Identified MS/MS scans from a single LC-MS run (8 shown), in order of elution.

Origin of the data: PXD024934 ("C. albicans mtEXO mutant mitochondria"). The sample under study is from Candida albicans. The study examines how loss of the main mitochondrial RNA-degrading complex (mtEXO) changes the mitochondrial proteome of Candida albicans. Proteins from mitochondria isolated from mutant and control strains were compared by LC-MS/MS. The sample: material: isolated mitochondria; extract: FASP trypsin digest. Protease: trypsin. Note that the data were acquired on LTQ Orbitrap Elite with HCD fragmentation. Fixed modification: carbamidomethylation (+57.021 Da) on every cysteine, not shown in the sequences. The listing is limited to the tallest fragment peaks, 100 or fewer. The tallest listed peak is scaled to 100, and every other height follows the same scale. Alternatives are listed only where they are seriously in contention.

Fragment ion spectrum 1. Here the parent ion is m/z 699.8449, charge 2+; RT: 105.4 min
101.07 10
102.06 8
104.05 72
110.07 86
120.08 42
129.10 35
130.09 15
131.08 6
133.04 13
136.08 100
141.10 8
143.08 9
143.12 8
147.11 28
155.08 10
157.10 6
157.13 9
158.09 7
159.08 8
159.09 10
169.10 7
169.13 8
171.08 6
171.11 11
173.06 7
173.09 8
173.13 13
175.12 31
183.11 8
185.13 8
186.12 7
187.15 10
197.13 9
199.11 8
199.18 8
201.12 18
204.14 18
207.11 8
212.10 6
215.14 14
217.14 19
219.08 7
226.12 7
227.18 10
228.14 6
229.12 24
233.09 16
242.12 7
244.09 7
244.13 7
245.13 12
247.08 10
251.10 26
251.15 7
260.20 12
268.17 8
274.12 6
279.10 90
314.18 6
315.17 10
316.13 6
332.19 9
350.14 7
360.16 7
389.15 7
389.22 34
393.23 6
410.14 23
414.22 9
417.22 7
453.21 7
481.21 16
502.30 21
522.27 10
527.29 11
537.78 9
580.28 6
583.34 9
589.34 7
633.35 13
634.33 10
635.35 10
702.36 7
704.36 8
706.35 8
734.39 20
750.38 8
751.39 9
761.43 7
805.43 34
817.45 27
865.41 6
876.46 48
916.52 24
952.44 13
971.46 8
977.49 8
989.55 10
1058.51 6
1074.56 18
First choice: YDMLAATMLGQGK
Assignment confidence: very high, 99%
PTMs: none; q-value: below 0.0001; Protein: Multifunctional fusion protein (PUT2, Q5AK46); Neutral mass: 1397.675 Da; Order taken from the database: Y1-D2, T7-M8
Annotated peaks: 147.11 is y1; 204.14 is y2; 332.19 is y3; 389.22 is y4; 502.30 is y5; 734.39 is y7; 805.43 is y8; 876.46 is y9; 989.55 is y10; 279.10 is b2; 410.14 is b3; 129.10 is y1-H2O; 130.09 is y1-NH3; 186.12 is y2-H2O; 314.18 is y3-H2O; 315.17 is y3-NH3; 251.10 is a2; 226.12 is AAT-H2O internal; 244.13 is AAT internal; 360.16 is DML internal; 417.22 is ATML internal; 101.07 is imm Q; 104.05 is imm M; 136.08 is imm Y

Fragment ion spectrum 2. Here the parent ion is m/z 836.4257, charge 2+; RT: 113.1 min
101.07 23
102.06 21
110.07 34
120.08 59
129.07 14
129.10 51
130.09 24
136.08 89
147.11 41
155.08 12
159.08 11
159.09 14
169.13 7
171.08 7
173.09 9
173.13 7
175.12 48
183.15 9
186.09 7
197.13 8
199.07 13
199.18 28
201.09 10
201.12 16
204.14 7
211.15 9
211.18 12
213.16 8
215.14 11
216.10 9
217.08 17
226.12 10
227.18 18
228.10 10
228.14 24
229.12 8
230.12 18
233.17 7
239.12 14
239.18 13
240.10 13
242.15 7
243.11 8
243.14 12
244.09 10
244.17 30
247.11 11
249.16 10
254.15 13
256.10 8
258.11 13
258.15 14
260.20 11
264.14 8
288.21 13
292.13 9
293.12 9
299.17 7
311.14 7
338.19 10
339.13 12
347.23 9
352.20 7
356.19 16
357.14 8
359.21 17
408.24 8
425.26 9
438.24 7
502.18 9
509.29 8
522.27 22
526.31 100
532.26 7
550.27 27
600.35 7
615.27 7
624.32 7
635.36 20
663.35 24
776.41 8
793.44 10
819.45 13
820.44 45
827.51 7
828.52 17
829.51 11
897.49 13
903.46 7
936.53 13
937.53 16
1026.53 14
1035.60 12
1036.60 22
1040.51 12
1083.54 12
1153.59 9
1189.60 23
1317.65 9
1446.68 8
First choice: LNQYLGATAFDMSIK
Assignment confidence: very high, 99%
PTMs: none; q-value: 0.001; Protein: Lmo1p (LMO1, A0A1D8PR98); Neutral mass: 1670.837 Da; Order taken from the database: L1-N2, G6-M12
Annotated peaks: 147.11 is y1; 260.20 is y2; 347.23 is y3; 1040.51 is y10; 1153.59 is y11; 228.14 is b2; 356.19 is b3; 129.10 is y1-H2O; 130.09 is y1-NH3; 338.19 is b3-H2O; 101.07 is imm Q; 120.08 is imm F; 136.08 is imm Y

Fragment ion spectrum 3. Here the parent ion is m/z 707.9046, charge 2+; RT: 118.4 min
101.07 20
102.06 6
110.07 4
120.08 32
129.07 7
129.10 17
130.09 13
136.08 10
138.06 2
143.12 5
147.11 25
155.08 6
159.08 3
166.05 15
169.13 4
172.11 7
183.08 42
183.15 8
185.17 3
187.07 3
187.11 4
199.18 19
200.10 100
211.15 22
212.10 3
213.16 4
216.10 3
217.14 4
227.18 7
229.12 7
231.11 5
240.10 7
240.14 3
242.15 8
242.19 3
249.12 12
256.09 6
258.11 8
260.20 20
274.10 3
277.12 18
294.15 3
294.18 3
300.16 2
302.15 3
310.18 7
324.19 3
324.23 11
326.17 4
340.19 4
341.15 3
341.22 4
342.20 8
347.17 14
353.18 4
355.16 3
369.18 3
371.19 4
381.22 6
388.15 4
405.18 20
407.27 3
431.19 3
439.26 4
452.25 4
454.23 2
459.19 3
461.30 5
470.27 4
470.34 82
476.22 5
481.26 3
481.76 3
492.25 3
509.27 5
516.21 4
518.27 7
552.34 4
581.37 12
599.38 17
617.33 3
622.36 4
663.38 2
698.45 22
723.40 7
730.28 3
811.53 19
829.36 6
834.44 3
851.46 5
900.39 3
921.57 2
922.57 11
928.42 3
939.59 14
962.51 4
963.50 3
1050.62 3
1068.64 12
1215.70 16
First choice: AQFEQLVEPLIK
Assignment confidence: very high, 99%
PTMs: none; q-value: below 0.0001; Protein: Heat shock protein SSC1, mitochondrial (SSC1, P83784); Neutral mass: 1413.795 Da; Order taken from the database: A1-Q2, P9-L10
Annotated peaks: 147.11 is y1; 260.20 is y2; 470.34 is y4; 599.38 is y5; 698.45 is y6; 811.53 is y7; 939.59 is y8; 1068.64 is y9; 1215.70 is y10; 200.10 is b2; 347.17 is b3; 476.22 is b4; 129.10 is y1-H2O; 130.09 is y1-NH3; 242.19 is y2-H2O; 581.37 is y5-H2O; 922.57 is y8-NH3; 461.30 is y8-H2O²⁺; 1050.62 is y9-H2O; 663.38 is y11-H2O²⁺; 183.08 is b2-NH3; 459.19 is b4-NH3; 172.11 is a2; 183.15 is PL-CO internal; 185.17 is LV-CO internal; 199.18 is LI-CO internal; 211.15 is PL internal; 213.16 is LV internal; 227.18 is LI internal; 229.12 is VE internal; 240.10 is EQ-H2O internal; 242.15 is QL internal; 249.12 is FE-CO internal; 258.11 is EQ internal; 277.12 is FE internal; 324.19 is LVE-H2O internal; 324.23 is PLI internal; 326.17 is VEP internal; 341.22 is QLV internal; 342.20 is LVE internal; 353.18 is EQL-H2O internal; 371.19 is EQL internal; 405.18 is QFE internal; 439.26 is LVEP internal; 518.27 is FEQL internal; 101.07 is imm Q; 102.06 is imm E; 120.08 is imm F

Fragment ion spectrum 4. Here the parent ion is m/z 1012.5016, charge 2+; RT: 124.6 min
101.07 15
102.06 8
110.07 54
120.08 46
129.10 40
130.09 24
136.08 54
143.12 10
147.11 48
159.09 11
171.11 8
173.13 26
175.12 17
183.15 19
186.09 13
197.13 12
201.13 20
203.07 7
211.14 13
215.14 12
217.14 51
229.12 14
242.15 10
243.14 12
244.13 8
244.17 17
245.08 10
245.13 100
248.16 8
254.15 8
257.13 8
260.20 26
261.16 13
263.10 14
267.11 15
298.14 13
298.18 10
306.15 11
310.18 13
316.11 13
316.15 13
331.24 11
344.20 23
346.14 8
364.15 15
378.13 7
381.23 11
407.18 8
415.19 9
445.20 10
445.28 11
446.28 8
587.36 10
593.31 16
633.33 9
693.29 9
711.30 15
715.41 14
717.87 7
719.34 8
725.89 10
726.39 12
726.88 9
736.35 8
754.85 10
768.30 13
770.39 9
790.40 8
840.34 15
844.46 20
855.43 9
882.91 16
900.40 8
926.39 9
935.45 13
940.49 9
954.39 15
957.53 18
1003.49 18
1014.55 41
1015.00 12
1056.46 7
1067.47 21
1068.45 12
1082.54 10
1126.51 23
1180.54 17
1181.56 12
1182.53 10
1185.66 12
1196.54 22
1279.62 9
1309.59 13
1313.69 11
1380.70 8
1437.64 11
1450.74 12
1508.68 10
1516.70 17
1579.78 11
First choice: DSIEEHENLIEQAANALK
Assignment confidence: very high, 99%
PTMs: none; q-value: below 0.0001; Protein: Uncharacterized protein (CAALFM_C700350CA, A0A1D8PQJ8); Neutral mass: 2022.989 Da; Order taken from the database: D1-S2
Annotated peaks: 147.11 is y1; 260.20 is y2; 331.24 is y3; 445.28 is y4; 587.36 is y6; 715.41 is y7; 844.46 is y8; 957.53 is y9; 1313.69 is y12; 1450.74 is y13; 725.89 is y13²⁺; 1579.78 is y14; 790.40 is y14²⁺; 203.07 is b2; 316.15 is b3; 445.20 is b4; 711.30 is b6; 840.34 is b7; 954.39 is b8; 1067.47 is b9; 1180.54 is b10; 1309.59 is b11; 1437.64 is b12; 719.34 is b12²⁺; 1508.68 is b13; 754.85 is b13²⁺; 882.91 is b16²⁺; 129.10 is y1-H2O; 130.09 is y1-NH3; 298.14 is b3-H2O; 693.29 is b6-H2O; 926.39 is a8; 1003.49 is precursor-H2O²⁺; 257.13 is AAN internal; 101.07 is imm Q; 102.06 is imm E; 110.07 is imm H; 726.39 is y13²⁺ 13C

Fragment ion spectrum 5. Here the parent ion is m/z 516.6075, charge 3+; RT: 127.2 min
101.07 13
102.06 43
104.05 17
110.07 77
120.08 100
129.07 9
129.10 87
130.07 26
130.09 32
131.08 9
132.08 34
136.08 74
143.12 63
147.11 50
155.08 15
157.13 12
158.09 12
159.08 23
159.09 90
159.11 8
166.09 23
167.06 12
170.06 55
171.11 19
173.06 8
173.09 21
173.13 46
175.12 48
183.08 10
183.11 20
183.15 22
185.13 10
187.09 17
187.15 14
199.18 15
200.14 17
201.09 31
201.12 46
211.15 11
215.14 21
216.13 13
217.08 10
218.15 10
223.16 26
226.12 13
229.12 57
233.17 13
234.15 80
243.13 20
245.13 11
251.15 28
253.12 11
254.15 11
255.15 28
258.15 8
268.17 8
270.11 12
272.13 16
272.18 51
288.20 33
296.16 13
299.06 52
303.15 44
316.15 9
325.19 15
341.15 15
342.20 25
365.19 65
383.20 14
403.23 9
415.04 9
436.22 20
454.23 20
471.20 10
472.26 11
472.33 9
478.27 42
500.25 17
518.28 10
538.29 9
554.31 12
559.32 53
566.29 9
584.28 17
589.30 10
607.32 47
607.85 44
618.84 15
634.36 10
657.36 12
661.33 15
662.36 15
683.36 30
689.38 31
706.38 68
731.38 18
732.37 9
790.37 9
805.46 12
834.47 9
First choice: EALSAVDGVVEIMSK
Assignment confidence: very high, 99%
PTMs: none; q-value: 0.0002; Protein: Glycerol-3-phosphate dehydrogenase (GUT2, A0A1D8PMP1); Neutral mass: 1546.801 Da; Order taken from the database: E1-A2, L3-G8
Annotated peaks: 147.11 is y1; 234.15 is y2; 365.19 is y3; 478.27 is y4; 607.32 is y5; 706.38 is y6; 805.46 is y7; 403.23 is y7²⁺; 201.09 is b2; 129.10 is y1-H2O; 130.09 is y1-NH3; 216.13 is y2-H2O; 589.30 is y5-H2O; 183.08 is b2-H2O; 296.16 is b3-H2O; 383.20 is b4-H2O; 454.23 is b5-H2O; 102.06 is a1; 173.09 is a2; 258.15 is SAV internal; 342.20 is VEI internal; 104.05 is imm M

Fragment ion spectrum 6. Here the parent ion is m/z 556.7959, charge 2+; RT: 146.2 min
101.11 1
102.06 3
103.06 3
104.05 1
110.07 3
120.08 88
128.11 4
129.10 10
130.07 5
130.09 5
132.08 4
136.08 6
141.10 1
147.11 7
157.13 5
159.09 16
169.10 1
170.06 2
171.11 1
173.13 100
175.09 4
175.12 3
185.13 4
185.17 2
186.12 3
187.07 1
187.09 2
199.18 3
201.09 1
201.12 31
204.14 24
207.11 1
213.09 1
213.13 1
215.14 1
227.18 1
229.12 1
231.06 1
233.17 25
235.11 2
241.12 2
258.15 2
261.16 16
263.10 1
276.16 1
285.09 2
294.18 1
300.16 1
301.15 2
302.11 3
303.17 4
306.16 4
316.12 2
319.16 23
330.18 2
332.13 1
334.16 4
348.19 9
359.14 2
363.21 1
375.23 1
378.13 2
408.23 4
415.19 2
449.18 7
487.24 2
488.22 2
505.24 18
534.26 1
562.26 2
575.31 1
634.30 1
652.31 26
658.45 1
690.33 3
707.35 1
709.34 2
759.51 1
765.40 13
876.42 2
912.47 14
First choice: SLFLFWDGK
Assignment confidence: very high, 99%
PTMs: none; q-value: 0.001; Protein: DNA-directed RNA polymerase (RPO41, A0A1D8PCA4); Neutral mass: 1111.577 Da; Order taken from the database: S1-L2
Annotated peaks: 147.11 is y1; 204.14 is y2; 319.16 is y3; 505.24 is y4; 652.31 is y5; 765.40 is y6; 912.47 is y7; 201.12 is b2; 348.19 is b3; 129.10 is y1-H2O; 130.09 is y1-NH3; 186.12 is y2-H2O; 301.15 is y3-H2O; 487.24 is y4-H2O; 488.22 is y4-NH3; 634.30 is y5-H2O; 330.18 is b3-H2O; 173.13 is a2; 233.17 is LF-CO internal; 261.16 is LF internal; 302.11 is WD internal; 306.16 is FW-CO internal; 334.16 is FW internal; 359.14 is WDG internal; 408.23 is FLF internal; 449.18 is FWD internal; 101.11 is imm K; 120.08 is imm F; 159.09 is imm W
Probable second peptide in the scan: ALDDFILWDAEVEK/3 at m/z 555.28, with 185.13 is b2; 276.16 is y2; 300.16 is b3; 375.23 is y3; 575.31 is y5; 690.33 is y6; 876.42 is y7

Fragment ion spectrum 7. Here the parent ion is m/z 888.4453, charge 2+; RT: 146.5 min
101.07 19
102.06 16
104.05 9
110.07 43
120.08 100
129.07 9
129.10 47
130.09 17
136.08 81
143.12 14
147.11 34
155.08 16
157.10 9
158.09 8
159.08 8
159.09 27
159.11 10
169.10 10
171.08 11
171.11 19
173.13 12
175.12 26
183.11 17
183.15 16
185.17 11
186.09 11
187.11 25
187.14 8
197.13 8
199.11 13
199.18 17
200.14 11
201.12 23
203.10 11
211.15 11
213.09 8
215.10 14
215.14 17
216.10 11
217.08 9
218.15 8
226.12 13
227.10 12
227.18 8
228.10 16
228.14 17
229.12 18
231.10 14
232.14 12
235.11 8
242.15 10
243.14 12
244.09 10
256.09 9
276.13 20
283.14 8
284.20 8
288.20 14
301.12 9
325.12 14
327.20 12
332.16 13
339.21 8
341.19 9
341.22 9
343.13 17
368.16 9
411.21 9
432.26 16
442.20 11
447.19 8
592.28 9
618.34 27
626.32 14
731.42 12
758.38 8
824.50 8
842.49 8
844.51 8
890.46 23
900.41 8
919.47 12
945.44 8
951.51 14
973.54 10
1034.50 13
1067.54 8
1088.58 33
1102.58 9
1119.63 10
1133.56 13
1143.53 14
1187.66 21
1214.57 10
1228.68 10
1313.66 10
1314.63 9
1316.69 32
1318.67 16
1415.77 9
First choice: DGTSVEVDELIWTVGR
Assignment confidence: very high, 99%
PTMs: none; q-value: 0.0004; Protein: Glutathione reductase (GLR1, Q59NQ5); Neutral mass: 1774.876 Da; Order taken from the database: D1-S4, T13-V14
Annotated peaks: 175.12 is y1; 232.14 is y2; 432.26 is y4; 618.34 is y5; 731.42 is y6; 844.51 is y7; 973.54 is y8; 1088.58 is y9; 1187.66 is y10; 1316.69 is y11; 1415.77 is y12; 158.09 is y1-NH3; 256.09 is b3-H2O; 343.13 is b4-H2O; 442.20 is b5-H2O; 102.06 is imm E; 159.09 is imm W

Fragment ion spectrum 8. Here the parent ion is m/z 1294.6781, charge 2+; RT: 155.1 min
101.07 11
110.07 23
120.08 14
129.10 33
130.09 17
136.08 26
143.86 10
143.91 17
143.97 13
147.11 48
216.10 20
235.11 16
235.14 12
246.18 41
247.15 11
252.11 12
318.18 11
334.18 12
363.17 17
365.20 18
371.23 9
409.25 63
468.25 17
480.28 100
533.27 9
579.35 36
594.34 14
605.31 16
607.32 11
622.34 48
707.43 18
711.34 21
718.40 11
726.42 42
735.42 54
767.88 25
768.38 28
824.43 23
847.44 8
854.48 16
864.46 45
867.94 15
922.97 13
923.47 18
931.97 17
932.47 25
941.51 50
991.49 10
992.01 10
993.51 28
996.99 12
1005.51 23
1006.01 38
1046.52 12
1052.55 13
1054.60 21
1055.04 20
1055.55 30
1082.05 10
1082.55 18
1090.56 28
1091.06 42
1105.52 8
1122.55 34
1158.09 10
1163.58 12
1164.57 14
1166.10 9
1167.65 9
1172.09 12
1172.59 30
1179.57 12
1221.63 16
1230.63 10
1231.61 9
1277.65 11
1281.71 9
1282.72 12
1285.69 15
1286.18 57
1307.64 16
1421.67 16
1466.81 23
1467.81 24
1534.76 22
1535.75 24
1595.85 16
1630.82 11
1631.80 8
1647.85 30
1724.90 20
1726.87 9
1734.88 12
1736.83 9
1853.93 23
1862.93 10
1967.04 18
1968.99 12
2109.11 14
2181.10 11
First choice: KELNHLEEEGQNLLSQFVAYVK
Assignment confidence: very high, 99%
PTMs: none; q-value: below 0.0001; Protein: Mitochondrial outer membrane protein OM14 C-terminal domain-containing protein (CAALFM_C101490WA, Q5A8Z9); Neutral mass: 2587.342 Da; Order taken from the database: none
Annotated peaks: 147.11 is y1; 246.18 is y2; 409.25 is y3; 480.28 is y4; 579.35 is y5; 726.42 is y6; 854.48 is y7; 941.51 is y8; 1054.60 is y9; 1466.81 is y13; 1595.85 is y14; 1724.90 is y15; 1853.93 is y16; 1967.04 is y17; 1052.55 is y18²⁺; 1166.10 is y20²⁺; 1230.63 is y21²⁺; 371.23 is b3; 622.34 is b5; 735.42 is b6; 864.46 is b7; 993.51 is b8; 1122.55 is b9; 1179.57 is b10; 1307.64 is b11; 1421.67 is b12; 711.34 is b12²⁺; 1534.76 is b13; 767.88 is b13²⁺; 1647.85 is b14; 824.43 is b14²⁺; 1734.88 is b15; 867.94 is b15²⁺; 1862.93 is b16; 931.97 is b16²⁺; 1005.51 is b17²⁺; 1055.04 is b18²⁺; 1090.56 is b19²⁺; 1172.09 is b20²⁺; 1221.63 is b21²⁺; 129.10 is y1-H2O; 130.09 is y1-NH3; 468.25 is b4-NH3; 605.31 is b5-NH3; 718.40 is b6-NH3; 847.44 is b7-NH3; 1105.52 is b9-NH3; 1630.82 is b14-NH3; 922.97 is b16-H2O²⁺; 923.47 is b16-NH3²⁺; 996.99 is b17-NH3²⁺; 1046.52 is b18-NH3²⁺; 1082.05 is b19-NH3²⁺; 1163.58 is b20-NH3²⁺; 594.34 is a5; 707.43 is a6; 1286.18 is precursor-NH3²⁺; 216.10 is SQ internal; 235.11 is AY internal; 247.15 is FV internal; 252.11 is NH internal; 318.18 is FVA internal; 334.18 is VAY internal; 363.17 is SQF internal; 365.20 is LNH internal; 101.07 is imm Q; 110.07 is imm H; 120.08 is imm F; 136.08 is imm Y; 768.38 is b13²⁺ 13C; 932.47 is b16²⁺ 13C; 1006.01 is b17²⁺ 13C; 1082.55 is b19-NH3²⁺ 13C; 1091.06 is b19²⁺ 13C; 1172.59 is b20²⁺ 13C; 1467.81 is y13 13C